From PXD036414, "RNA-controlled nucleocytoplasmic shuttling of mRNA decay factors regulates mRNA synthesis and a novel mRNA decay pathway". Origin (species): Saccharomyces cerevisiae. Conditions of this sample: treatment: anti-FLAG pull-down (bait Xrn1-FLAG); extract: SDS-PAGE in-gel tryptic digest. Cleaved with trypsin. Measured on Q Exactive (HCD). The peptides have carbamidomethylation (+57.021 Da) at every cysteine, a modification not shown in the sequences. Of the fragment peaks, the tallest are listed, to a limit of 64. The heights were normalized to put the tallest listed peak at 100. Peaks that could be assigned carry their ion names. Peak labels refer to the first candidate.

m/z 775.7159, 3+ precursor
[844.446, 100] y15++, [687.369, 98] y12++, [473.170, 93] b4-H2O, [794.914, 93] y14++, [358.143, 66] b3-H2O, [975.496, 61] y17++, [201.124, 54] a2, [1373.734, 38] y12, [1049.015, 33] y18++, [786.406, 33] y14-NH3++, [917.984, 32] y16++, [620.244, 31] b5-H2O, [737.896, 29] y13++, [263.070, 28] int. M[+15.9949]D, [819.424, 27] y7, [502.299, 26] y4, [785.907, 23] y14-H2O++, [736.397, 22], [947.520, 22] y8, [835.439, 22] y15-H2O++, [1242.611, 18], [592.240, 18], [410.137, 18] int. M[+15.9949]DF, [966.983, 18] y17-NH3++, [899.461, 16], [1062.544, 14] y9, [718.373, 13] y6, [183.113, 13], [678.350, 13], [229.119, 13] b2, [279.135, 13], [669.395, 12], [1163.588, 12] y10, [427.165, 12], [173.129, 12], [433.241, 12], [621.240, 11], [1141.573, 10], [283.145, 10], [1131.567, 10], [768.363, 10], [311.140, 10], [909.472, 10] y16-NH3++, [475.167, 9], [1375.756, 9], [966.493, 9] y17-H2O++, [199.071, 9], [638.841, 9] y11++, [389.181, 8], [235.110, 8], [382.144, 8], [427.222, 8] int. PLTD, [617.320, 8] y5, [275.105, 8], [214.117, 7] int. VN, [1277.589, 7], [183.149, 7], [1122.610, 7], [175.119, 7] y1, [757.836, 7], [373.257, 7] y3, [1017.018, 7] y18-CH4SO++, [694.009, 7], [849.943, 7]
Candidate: EVM[+15.9949]DFVNTPLTDKTTDEVVR - 0.99
Modifications: oxidation on M3
Elemental formula: C99H161N25O37S
Calculated monoisotopic mass: 2324.1206 Da
Intensity explained: 77%
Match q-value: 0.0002
Source protein: RNA polymerase-associated protein RTF1 (RTF1, P53064)
Neutral mass: 2324.126 Da